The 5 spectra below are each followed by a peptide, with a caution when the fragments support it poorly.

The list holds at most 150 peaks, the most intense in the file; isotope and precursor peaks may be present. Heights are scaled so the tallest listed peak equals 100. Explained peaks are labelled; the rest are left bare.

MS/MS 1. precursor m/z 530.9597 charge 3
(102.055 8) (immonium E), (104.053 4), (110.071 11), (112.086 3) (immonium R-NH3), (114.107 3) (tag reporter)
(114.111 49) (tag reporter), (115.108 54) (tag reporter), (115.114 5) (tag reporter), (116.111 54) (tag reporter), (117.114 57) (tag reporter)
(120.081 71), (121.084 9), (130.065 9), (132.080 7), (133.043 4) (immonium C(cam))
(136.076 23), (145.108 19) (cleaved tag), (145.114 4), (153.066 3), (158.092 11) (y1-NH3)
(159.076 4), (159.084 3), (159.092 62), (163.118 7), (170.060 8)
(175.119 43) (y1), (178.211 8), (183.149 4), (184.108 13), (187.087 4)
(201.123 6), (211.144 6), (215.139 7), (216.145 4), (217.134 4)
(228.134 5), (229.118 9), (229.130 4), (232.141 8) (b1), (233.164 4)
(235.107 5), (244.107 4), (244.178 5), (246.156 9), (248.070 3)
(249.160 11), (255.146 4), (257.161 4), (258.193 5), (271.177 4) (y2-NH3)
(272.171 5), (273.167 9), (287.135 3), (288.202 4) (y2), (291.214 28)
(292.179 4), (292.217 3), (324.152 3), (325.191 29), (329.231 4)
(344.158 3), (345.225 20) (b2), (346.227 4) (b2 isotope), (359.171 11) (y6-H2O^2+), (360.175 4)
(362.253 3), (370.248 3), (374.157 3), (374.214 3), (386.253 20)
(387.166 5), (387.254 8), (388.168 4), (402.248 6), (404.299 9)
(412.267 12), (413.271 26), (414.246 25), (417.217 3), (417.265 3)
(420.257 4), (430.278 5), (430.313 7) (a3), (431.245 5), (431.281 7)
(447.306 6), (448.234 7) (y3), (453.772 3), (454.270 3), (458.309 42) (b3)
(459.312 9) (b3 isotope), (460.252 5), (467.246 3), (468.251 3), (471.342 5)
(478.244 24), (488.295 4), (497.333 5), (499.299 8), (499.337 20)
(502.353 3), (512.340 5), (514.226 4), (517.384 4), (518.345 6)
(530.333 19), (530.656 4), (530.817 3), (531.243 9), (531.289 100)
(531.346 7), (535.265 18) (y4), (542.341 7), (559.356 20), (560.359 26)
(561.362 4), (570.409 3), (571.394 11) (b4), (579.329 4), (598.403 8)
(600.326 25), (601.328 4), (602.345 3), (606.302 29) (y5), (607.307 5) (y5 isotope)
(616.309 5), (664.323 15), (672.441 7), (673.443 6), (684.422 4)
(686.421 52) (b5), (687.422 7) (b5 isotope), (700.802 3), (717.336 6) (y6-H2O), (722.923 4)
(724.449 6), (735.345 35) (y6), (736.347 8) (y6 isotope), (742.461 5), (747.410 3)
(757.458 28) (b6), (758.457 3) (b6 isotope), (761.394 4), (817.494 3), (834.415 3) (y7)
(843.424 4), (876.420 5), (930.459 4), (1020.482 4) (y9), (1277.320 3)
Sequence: (+144.10)-SLLIN(+0.98)AVEASC(+57.02)IR - 99%
Chemical formula: C65[13C]3H119N18[15N]O22S
Bond coverage: 12 of 12
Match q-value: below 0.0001
Measured neutral mass: 1589.857 Da

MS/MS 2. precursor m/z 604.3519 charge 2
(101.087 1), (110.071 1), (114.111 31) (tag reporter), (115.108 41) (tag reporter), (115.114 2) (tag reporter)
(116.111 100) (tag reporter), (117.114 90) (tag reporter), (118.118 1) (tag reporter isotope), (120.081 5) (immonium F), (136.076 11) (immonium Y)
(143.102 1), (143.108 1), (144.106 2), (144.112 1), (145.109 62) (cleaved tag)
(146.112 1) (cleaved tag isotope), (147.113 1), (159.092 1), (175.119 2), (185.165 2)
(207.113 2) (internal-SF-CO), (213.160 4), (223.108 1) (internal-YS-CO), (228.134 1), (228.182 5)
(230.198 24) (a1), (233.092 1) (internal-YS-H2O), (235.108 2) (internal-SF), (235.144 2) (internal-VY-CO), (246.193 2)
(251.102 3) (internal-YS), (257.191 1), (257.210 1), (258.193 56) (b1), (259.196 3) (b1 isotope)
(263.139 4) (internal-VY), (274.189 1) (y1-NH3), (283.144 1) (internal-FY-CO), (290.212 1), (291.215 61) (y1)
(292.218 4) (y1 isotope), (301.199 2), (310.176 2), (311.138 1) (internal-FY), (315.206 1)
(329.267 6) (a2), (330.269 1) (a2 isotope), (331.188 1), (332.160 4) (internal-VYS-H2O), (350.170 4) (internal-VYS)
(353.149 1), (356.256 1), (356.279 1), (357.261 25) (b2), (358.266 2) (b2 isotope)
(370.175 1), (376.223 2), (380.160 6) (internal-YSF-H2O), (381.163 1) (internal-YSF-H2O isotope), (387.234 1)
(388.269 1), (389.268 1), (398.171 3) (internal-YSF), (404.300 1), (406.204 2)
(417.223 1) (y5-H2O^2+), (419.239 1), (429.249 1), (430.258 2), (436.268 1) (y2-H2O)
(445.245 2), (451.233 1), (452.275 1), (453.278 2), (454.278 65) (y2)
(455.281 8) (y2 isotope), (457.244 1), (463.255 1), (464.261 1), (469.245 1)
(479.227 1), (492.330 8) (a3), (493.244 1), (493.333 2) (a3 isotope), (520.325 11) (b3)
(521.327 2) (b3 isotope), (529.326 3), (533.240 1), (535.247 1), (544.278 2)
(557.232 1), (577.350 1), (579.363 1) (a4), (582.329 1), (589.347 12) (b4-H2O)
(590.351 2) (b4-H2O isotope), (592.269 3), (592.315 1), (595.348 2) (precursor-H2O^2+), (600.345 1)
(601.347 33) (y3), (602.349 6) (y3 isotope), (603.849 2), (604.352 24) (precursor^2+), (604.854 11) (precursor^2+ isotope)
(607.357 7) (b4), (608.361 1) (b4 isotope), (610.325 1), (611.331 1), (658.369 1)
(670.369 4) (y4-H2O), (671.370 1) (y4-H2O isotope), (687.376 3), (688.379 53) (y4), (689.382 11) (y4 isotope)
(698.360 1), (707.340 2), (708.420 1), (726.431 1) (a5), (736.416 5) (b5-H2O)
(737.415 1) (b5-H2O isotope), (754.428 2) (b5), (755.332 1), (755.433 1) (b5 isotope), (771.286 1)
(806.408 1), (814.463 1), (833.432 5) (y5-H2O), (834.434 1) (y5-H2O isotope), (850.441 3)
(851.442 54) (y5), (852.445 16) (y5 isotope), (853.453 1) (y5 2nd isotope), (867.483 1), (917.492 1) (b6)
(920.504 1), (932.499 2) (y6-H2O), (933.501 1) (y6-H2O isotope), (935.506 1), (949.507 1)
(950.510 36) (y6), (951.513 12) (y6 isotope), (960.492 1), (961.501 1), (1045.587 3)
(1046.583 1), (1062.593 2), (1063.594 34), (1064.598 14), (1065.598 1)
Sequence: (+144.10)-LVYSFYK(+144.10) - 99%
Chemical formula: C55[13C]6H90N10[15N]2O13
Bond coverage: 6 of 6
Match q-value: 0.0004
Measured neutral mass: 1206.689 Da

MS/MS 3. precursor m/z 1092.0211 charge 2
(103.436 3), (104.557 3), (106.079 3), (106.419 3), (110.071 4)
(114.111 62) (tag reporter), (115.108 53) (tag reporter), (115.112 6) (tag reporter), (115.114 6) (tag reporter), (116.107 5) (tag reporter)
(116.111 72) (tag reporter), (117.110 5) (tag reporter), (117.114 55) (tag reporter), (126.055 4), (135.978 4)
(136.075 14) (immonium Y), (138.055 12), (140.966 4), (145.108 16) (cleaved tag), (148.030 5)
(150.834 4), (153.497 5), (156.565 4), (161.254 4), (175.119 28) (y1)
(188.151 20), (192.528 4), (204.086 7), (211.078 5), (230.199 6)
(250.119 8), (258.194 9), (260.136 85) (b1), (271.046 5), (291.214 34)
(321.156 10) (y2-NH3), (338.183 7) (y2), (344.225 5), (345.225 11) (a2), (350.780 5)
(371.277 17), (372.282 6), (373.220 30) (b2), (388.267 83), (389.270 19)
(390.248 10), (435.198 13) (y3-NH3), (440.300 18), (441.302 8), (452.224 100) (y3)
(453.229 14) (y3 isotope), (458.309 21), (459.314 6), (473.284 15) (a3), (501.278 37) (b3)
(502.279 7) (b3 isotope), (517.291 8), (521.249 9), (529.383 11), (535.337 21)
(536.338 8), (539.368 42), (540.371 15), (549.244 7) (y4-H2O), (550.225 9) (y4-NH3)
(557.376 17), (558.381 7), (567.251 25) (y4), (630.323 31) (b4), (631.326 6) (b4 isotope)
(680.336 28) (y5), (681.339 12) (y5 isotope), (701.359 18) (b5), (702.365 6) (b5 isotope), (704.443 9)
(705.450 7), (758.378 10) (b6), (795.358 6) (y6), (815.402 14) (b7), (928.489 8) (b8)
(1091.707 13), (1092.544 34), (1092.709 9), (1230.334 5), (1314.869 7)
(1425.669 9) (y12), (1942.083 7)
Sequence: (+144.10)-DIQEAGGIMTVEDLN(+0.98)NYR - 99%
Chemical formula: C89[13C]3H147N24[15N]O34S
Bond coverage: 14 of 17
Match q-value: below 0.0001
Measured neutral mass: 2182.028 Da

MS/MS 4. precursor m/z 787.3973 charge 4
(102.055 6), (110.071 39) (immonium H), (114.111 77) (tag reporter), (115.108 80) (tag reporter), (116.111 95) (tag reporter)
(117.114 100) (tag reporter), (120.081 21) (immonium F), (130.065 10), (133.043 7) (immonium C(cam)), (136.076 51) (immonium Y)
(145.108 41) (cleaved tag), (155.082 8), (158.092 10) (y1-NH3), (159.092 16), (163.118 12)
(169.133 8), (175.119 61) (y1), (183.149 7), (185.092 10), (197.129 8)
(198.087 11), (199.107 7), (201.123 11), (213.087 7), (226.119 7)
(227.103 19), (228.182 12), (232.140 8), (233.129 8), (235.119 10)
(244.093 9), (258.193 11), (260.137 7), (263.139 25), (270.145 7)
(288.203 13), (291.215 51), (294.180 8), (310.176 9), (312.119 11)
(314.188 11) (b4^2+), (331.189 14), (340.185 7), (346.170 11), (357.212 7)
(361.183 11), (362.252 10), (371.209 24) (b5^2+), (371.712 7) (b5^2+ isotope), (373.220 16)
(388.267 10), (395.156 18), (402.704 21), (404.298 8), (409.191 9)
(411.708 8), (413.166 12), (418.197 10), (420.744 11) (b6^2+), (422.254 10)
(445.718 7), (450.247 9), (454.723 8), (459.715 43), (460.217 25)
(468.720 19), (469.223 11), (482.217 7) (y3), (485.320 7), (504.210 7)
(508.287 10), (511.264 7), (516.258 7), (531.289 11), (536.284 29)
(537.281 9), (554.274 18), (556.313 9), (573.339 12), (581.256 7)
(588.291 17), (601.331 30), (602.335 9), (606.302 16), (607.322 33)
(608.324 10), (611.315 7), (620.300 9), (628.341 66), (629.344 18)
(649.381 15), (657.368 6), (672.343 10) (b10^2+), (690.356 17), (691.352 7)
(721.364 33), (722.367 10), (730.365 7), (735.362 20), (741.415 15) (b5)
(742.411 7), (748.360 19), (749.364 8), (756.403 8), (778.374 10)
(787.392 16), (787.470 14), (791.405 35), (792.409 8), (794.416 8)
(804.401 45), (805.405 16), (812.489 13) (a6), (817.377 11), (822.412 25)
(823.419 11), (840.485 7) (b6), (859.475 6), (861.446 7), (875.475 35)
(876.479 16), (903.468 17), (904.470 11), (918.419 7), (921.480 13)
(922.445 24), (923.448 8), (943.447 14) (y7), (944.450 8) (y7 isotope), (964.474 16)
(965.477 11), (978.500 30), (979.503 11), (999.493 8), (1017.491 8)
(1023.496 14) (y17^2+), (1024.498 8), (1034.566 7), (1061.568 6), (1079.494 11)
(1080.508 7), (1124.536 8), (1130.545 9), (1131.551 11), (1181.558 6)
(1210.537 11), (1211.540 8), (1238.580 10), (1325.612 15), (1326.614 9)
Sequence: (+144.10)-RTPQNVPYQDLPHLVNADGQYLFC(+57.02)R via the M+1 peak - 55%; or (+144.10)-RTPQNVPYQDLPHLVN(+0.98)ADGQYLFC(+57.02)R - 5%
The 1 Da shift has two readings: isotope or deamidation.
Measured neutral mass: 3145.560 Da (M+1 peak)

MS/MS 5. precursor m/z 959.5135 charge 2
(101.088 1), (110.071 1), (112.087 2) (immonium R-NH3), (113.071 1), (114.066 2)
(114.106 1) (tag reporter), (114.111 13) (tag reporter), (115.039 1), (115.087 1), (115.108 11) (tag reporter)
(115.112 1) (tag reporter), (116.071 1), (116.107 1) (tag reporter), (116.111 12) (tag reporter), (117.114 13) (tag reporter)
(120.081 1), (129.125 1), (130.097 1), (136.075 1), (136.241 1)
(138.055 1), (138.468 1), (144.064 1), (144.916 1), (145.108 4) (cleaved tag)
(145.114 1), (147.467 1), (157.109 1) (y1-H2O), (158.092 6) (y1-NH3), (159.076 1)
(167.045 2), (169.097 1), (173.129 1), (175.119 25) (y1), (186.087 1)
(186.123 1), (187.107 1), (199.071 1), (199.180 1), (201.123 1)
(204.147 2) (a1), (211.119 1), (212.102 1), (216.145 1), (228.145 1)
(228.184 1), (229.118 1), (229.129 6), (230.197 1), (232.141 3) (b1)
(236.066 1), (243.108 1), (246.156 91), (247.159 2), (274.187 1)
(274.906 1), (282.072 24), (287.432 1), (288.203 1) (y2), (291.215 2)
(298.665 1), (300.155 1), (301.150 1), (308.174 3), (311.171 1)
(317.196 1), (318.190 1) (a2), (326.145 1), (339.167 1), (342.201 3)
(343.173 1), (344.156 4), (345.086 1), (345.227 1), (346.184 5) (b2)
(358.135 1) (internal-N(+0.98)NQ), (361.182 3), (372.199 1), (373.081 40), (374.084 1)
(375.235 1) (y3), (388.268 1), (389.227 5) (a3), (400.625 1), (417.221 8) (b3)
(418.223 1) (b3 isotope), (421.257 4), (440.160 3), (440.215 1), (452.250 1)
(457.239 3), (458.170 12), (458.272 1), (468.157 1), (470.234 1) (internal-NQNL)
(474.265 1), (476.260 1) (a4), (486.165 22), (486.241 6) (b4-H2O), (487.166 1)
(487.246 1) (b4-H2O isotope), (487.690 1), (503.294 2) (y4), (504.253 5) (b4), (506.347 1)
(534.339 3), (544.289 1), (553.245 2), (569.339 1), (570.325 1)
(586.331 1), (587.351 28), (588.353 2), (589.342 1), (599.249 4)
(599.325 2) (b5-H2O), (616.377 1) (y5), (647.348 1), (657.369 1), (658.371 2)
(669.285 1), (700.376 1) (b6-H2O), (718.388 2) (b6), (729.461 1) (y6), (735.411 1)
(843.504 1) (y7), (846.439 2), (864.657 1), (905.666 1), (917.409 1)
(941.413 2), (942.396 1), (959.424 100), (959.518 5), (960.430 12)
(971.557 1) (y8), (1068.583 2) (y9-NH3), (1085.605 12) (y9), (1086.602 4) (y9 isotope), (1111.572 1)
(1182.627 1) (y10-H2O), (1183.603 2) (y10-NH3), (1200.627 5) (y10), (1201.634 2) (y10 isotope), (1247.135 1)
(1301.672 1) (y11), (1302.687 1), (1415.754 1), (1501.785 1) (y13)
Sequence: (+144.10)-SNASLTN(+0.98)NQNLIQSLR - 99%
Chemical formula: C76[13C]3H136N25[15N]O29
Bond coverage: 15 of 15
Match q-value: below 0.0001
Measured neutral mass: 1917.012 Da

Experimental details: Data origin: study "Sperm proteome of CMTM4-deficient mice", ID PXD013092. Species: Mus musculus. The sample: material: sperm; itraq mix: Cmtm4 knockout and wild type. Digestion enzyme: trypsin. The mass spectrometer was Q Exactive.